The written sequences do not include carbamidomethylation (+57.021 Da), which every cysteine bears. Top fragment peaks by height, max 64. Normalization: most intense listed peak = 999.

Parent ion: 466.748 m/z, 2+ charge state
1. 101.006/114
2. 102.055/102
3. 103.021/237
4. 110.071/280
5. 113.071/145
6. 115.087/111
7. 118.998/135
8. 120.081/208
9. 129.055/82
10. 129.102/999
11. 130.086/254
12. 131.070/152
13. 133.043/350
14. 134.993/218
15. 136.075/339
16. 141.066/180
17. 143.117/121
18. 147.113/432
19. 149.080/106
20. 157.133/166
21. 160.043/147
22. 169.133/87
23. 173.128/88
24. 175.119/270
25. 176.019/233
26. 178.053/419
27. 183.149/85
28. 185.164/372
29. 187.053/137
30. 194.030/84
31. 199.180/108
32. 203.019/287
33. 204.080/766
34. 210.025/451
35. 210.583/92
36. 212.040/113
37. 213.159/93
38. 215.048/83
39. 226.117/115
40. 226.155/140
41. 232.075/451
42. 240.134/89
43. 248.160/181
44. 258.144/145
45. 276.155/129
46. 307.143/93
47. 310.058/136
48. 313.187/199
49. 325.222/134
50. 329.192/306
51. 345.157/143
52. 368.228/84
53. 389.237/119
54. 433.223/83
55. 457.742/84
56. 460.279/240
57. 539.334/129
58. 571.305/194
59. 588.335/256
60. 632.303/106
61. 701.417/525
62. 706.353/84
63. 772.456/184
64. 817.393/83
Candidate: CAIQALEK
Confidence: 99%
Runners-up: n/a
Elemental formula: C39H69N11O13S
Backbone bonds with an ion: 7 of 7
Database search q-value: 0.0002
Taxon: Mus musculus
Order taken from the database: none
Labelled peaks:
1. 101.006/114 (n/a)
2. 102.055/102 (E immonium)
3. 103.021/237 (n/a)
4. 110.071/280 (n/a)
5. 113.071/145 (n/a)
6. 115.087/111 (n/a)
7. 118.998/135 (n/a)
8. 120.081/208 (n/a)
9. 129.055/82 (n/a)
10. 129.102/999 (y1-H2O)
11. 130.086/254 (y1-NH3)
12. 131.070/152 (n/a)
13. 133.043/350 (a1)
14. 134.993/218 (n/a)
15. 136.075/339 (n/a)
16. 141.066/180 (n/a)
17. 143.117/121 (n/a)
18. 147.113/432 (y1)
19. 149.080/106 (n/a)
20. 157.133/166 (n/a)
21. 160.043/147 (n/a)
22. 169.133/87 (n/a)
23. 173.128/88 (n/a)
24. 175.119/270 (n/a)
25. 176.019/233 (n/a)
26. 178.053/419 (n/a)
27. 183.149/85 (n/a)
28. 185.164/372 (n/a)
29. 187.053/137 (n/a)
30. 194.030/84 (n/a)
31. 199.180/108 (n/a)
32. 203.019/287 (n/a)
33. 204.080/766 (a2)
34. 210.025/451 (n/a)
35. 210.583/92 (n/a)
36. 212.040/113 (n/a)
37. 213.159/93 (n/a)
38. 215.048/83 (n/a)
39. 226.117/115 (n/a)
40. 226.155/140 (n/a)
41. 232.075/451 (b2)
42. 240.134/89 (n/a)
43. 248.160/181 (n/a)
44. 258.144/145 (y2-H2O)
45. 276.155/129 (y2)
46. 307.143/93 (n/a)
47. 310.058/136 (n/a)
48. 313.187/199 (AIQ internal)
49. 325.222/134 (n/a)
50. 329.192/306 (n/a)
51. 345.157/143 (b3)
52. 368.228/84 (n/a)
53. 389.237/119 (y3)
54. 433.223/83 (n/a)
55. 457.742/84 (prec-H2O^2)
56. 460.279/240 (y4)
57. 539.334/129 (n/a)
58. 571.305/194 (y5-NH3)
59. 588.335/256 (y5)
60. 632.303/106 (n/a)
61. 701.417/525 (y6)
62. 706.353/84 (n/a)
63. 772.456/184 (y7)
64. 817.393/83 (n/a)

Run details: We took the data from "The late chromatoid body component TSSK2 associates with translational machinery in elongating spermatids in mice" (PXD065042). The sample originates from Mus musculus. Recorded for this sample: strain: C57BL/6; material: testis lysate; treatment: anti-TSSK2 immunoprecipitation; extract: co-immunoprecipitation on Protein G beads. Proteolytic enzyme: trypsin. The spectra come from Q Exactive HF, and fragmentation was by HCD.